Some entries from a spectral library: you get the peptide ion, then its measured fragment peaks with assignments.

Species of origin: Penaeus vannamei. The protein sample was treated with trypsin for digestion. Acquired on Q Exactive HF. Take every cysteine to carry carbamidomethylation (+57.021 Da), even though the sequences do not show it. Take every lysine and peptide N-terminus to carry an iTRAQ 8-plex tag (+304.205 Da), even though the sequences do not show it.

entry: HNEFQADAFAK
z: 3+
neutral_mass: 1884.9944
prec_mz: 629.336
mz: [110.072, 133.043, 136.076, 139.087, 141.093, 143.101, 145.099, 147.110, 149.117, 159.104, 175.119, 185.091, 201.182, 203.184, 205.190, 213.087, 219.193, 221.194, 253.078, 258.172, 278.660, 298.097, 304.221, 305.206, 323.219, 327.130, 343.181, 376.279, 393.705, 403.272, 404.274, 416.715, 418.291, 425.227, 440.273, 442.268, 451.315, 473.719, 480.747, 486.280, 487.161, 517.359, 522.353, 530.741, 565.265, 573.777, 588.252, 596.226, 597.383, 616.354, 624.213, 636.782, 648.342, 649.343, 669.420, 685.353, 742.822, 786.402, 787.276, 832.428, 946.430, 968.354, 1060.474, 1272.555]
intensity: [38, 6, 7, 6, 40, 5, 7, 29, 5, 14, 5, 3, 11, 14, 5, 10, 11, 12, 4, 4, 8, 6, 8, 22, 5, 9, 15, 15, 16, 4, 100, 7, 7, 3, 7, 7, 16, 8, 10, 46, 3, 12, 11, 18, 4, 13, 10, 4, 4, 29, 6, 81, 4, 55, 5, 4, 10, 17, 4, 5, 6, 6, 5, 4]
assignment: ["imm. H", null, null, null, null, null, null, null, null, null, null, null, null, null, null, null, null, null, null, null, "b2^2+", null, null, null, null, null, "b3^2+", null, null, null, null, "b4^2+", null, null, null, "b1", "y1", null, "b5^2+", null, null, null, "y2", null, "b7-NH3^2+", "b7^2+", null, null, null, null, null, null, null, null, "y3", "b3", null, null, null, "b4", null, null, null, null]
Conf.: near certain, 99%

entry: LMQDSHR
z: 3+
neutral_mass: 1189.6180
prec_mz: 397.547
mz: [101.071, 104.053, 110.071, 130.077, 131.118, 136.076, 139.086, 141.093, 143.098, 145.099, 147.110, 153.108, 154.061, 156.078, 156.102, 157.097, 158.081, 158.094, 158.108, 159.091, 159.103, 160.088, 160.115, 161.110, 162.094, 163.097, 163.111, 170.060, 175.119, 201.182, 203.184, 205.190, 213.124, 219.192, 221.194, 223.200, 242.150, 253.079, 255.086, 284.160, 303.191, 304.224, 305.208, 311.173, 331.218, 344.215, 348.232, 361.681, 382.953, 385.257, 389.225, 390.298, 399.208, 418.294, 440.272, 451.313, 514.236, 522.345, 550.380, 551.383, 552.375, 609.384, 625.266, 642.295]
intensity: [5, 13, 38, 7, 9, 5, 6, 14, 5, 10, 9, 49, 6, 6, 18, 16, 12, 5, 100, 4, 23, 25, 14, 7, 4, 9, 8, 4, 30, 10, 14, 6, 7, 10, 12, 4, 8, 15, 11, 13, 10, 5, 16, 9, 7, 6, 7, 4, 8, 4, 4, 4, 10, 31, 4, 20, 9, 8, 8, 13, 5, 4, 6, 8]
assignment: ["imm. Q", "imm. M", "imm. H", null, null, null, null, null, null, null, null, null, null, null, null, null, null, "y1-NH3", null, null, null, null, null, null, null, null, null, null, "y1", null, null, null, null, null, null, null, null, null, null, null, null, null, null, null, null, null, null, null, null, null, null, "a1", "y3", "b1", null, null, "y4", null, null, null, null, null, "y5-NH3", "y5"]
Conf.: near certain, 98%

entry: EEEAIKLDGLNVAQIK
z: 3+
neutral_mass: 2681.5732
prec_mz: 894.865
mz: [110.071, 136.076, 139.086, 141.093, 143.101, 143.110, 145.099, 145.110, 147.110, 149.116, 156.077, 157.097, 159.090, 159.104, 160.087, 163.111, 175.119, 185.093, 188.110, 201.182, 203.184, 205.190, 217.118, 219.192, 221.194, 223.201, 253.079, 305.208, 323.217, 342.166, 404.275, 413.205, 418.291, 434.251, 451.314, 563.298, 564.400, 654.880, 692.338, 711.420, 763.363, 763.516, 768.938, 778.387, 797.451, 831.392, 854.000, 876.470, 911.016, 960.555, 961.044, 996.067, 1060.099, 1090.511, 1146.726, 1166.593, 1167.077, 1189.691, 1190.668, 1232.725, 1233.199, 1261.731, 1369.644, 1391.159]
intensity: [40, 29, 21, 42, 23, 15, 44, 13, 40, 22, 12, 17, 11, 18, 11, 23, 31, 10, 11, 100, 55, 25, 21, 88, 42, 22, 29, 49, 31, 14, 24, 13, 66, 20, 100, 12, 28, 16, 13, 13, 15, 14, 34, 13, 10, 10, 10, 21, 24, 17, 15, 10, 10, 11, 13, 11, 22, 30, 17, 10, 10, 11, 28, 11]
assignment: [null, null, null, null, null, null, null, null, null, null, null, null, null, null, null, null, null, null, null, null, null, null, null, null, null, null, null, null, null, null, null, null, null, "b1", "y1", "b2", "y2", "b6^2+", "b3", "b7^2+", "b4", null, "b8^2+", null, "b9^2+", null, "b10^2+", "b5", "b11^2+", "b12^2+", null, "b13^2+", "b14^2+", null, "y8", null, null, null, null, null, null, "y9", null, null]
Conf.: near certain, 99%